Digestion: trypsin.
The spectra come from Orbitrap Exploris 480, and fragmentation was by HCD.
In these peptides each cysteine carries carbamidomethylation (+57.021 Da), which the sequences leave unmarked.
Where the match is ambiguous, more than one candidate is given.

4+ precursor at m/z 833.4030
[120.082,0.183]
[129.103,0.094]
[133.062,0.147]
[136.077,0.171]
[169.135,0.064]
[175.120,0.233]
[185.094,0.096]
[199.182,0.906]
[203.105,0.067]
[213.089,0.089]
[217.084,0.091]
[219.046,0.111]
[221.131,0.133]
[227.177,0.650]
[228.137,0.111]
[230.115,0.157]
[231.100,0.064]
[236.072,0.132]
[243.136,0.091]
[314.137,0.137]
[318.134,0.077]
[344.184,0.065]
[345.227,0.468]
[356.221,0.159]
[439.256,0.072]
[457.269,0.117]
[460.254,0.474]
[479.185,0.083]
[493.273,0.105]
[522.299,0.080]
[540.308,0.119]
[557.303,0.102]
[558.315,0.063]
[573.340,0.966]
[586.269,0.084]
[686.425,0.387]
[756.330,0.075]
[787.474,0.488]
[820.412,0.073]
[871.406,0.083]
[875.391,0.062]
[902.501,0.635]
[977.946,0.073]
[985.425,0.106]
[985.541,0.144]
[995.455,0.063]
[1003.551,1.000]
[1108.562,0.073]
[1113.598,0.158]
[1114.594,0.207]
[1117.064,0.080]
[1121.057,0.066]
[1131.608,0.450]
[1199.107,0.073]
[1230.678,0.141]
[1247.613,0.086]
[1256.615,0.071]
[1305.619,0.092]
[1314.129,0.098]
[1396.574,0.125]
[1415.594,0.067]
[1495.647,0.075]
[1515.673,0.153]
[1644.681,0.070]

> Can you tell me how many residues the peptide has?
A total of 28 residues.

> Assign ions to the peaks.
175.120 -> y1, 345.227 -> y3, 460.254 -> y4, 573.340 -> y5, 686.425 -> y6, 787.474 -> y7, 902.501 -> y8, 1003.551 -> y9, 1131.608 -> y10, 1230.678 -> y11, 1117.064 -> y19^2+, 227.177 -> b2, 356.221 -> b3, 457.269 -> b4, 558.315 -> b5, 820.412 -> b7, 985.541 -> y9-18, 493.273 -> y9-18^2+, 1113.598 -> y10-18, 557.303 -> y10-18^2+, 439.256 -> b4-18, 540.308 -> b5-18, 977.946 -> b16-18^2+, 199.182 -> a2, 185.094 -> internal-TT-18, 203.105 -> internal-TT, 213.089 -> internal-ET-18, 217.084 -> internal-TD, 228.137 -> internal-QV, 230.115 -> internal-TQ, 231.100 -> internal-ET, 243.136 -> internal-LE, 318.134 -> internal-TDT, 344.184 -> internal-LET, 586.269 -> internal-PQMTQ, 120.082 -> F immonium, 136.077 -> Y immonium, 1114.594 -> y10-18 iso1

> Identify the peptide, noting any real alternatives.
LLETTFDDYTCRPQMTQVQTDTLLDAVR
Match probability: 0.99
Close rivals: none

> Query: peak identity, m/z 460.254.
m/z 460.254 is y4: the last 4 residues (DAVR), charge 1+.

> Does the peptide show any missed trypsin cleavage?
No site was missed.